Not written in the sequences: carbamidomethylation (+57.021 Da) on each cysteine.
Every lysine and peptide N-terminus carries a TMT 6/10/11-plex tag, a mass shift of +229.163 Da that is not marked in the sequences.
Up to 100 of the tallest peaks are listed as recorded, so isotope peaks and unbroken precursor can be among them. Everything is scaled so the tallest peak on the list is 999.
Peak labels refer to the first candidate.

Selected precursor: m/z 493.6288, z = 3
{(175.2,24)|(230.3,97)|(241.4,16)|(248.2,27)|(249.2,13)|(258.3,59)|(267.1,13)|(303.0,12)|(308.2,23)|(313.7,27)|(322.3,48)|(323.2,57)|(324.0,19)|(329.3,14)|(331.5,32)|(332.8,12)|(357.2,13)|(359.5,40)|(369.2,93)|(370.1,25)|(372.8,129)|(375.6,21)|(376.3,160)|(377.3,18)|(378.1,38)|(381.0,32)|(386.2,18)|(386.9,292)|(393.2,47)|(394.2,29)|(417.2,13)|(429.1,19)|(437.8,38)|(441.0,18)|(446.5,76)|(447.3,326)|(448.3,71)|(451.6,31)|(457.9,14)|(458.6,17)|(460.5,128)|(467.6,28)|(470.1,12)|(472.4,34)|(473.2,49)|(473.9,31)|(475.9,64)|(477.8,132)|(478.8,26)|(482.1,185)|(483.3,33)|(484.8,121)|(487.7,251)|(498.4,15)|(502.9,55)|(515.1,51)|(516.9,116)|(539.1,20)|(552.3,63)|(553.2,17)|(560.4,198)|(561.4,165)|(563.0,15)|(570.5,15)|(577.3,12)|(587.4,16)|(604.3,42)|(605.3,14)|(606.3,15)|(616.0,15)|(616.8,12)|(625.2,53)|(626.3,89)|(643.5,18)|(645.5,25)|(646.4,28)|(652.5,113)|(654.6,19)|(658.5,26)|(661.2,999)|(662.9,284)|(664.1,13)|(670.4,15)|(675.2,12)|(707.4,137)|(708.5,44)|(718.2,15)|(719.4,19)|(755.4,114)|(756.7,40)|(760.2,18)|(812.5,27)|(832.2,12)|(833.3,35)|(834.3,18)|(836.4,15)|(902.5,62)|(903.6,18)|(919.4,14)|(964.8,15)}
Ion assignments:
376.3  y1
447.3  y2
560.4  y3
707.4  y4
386.9  b4++
460.5  b5++
516.9  b6++
626.3  b3-NH3
755.4  b4-NH3
487.7  parent-H2O+++
377.3  y1 M+1
448.3  y2 M+1
708.5  y4 M+1
Suggested sequence: ERQEFLAK, probability 0.98
PTMs: only the fixed ones
Chemical formula: C61[13C]8H113N15[15N]2O18
Precursor error: -0.9 ppm
Bond coverage: 4 of 7
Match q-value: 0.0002
Source protein: Uncharacterized protein (PAPYR_5621, A0ABQ8UJR5)
Residues: 30-37
Observed mass: 1477.865 Da

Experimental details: The sample was sourced from Paratrimastix pyriformis. Sample details: material: cells; tmt channels: differential centrifugation subcellular fractions (LOPIT). Enzymatic digestion was performed using trypsin. These are CID spectra acquired on Orbitrap Fusion. Fragment tolerance: 0.5 m/z.